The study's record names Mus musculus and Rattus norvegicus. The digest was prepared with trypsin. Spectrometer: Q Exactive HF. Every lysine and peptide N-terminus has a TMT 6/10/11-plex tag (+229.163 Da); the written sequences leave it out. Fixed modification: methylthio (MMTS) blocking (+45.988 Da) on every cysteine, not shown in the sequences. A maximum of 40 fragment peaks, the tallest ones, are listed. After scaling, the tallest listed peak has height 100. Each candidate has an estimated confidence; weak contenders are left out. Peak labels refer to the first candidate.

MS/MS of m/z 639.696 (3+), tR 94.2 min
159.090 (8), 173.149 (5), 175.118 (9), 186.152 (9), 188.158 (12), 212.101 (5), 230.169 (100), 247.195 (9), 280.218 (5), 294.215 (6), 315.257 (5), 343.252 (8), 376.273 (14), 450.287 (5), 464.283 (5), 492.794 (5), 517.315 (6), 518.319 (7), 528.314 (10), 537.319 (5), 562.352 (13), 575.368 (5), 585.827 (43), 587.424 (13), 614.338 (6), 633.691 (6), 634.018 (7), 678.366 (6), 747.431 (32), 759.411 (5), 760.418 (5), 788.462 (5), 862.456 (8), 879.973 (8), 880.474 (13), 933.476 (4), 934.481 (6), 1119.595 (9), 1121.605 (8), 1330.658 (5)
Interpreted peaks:
159.090	imm. W
212.101	PN internal
230.169	whole tag
294.215	b1++
376.273	y1
464.283	b4++
492.794	b5++
528.314	b6++
562.352	y2
585.827	b7++
587.424	b1
614.338	b8++
633.691	parent-H2O+++
634.018	parent-NH3+++
678.366	b9++
747.431	y4
862.456	y5
1330.658	y10
Suggested sequence: KPNEGADGQWK
Probability correct: 99%
Molecular formula: C77[13C]12H140N19[15N]3O24; Calculated monoisotopic mass: 1916.0724 Da; Explained intensity: 65%; Observed mass: 1916.066 Da